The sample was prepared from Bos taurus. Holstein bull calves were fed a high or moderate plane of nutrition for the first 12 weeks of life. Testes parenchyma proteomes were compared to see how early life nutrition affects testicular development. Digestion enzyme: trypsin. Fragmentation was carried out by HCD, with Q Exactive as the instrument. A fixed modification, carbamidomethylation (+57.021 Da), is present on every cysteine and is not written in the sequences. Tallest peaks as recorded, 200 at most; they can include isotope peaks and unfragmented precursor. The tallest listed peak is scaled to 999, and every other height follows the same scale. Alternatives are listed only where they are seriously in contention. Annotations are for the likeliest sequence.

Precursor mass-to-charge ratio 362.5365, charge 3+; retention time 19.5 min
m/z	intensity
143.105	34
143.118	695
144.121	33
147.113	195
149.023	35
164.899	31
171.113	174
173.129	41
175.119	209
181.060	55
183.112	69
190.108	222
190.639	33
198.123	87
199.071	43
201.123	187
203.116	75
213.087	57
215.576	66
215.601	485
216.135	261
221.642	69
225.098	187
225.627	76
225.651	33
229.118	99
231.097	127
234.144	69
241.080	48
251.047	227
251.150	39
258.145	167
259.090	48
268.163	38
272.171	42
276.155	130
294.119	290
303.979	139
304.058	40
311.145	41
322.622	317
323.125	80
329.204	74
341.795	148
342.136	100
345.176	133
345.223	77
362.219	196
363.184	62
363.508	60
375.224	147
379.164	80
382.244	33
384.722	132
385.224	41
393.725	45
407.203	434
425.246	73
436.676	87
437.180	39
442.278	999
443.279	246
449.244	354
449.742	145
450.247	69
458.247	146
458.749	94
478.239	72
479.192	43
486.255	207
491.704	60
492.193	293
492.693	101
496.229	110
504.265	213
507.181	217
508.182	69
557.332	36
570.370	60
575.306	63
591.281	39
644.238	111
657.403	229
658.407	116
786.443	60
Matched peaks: 143.118 -> a2, 144.121 -> a2 isotope, 171.113 -> b2, 175.119 -> y1, 221.642 -> y4 2+, 268.163 -> int PGL, 329.204 -> y6 2+, 345.176 -> int ESK, 345.223 -> y3, 384.722 -> y7-H2O 2+, 385.224 -> y7-H2O 2+ isotope, 393.725 -> y7 2+, 425.246 -> y4-NH3, 442.278 -> y4, 443.279 -> y4 isotope, 449.244 -> y8-H2O 2+, 449.742 -> y8-H2O 2+ isotope, 450.247 -> y8-H2O 2+ 2nd isotope, 458.247 -> y8 2+, 458.749 -> y8 2+ isotope, 570.370 -> y5, 657.403 -> y6, 658.407 -> y6 isotope, 786.443 -> y7
Peptide candidates: {"AVEESKPGLR": "99%"}
Mods: none | Chemical formula: C46H80N14O16 | Calculated mass: 1084.5877 Da | Backbone bonds with an ion: 7 of 9 | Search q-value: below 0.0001 | Source protein: Ribonuclease inhibitor (RNH1, A0AAA9SSX1) | Location: 518-527 | Measured neutral mass: 1084.588 Da | Residues the ladder does not order: A1-V2, G8-L9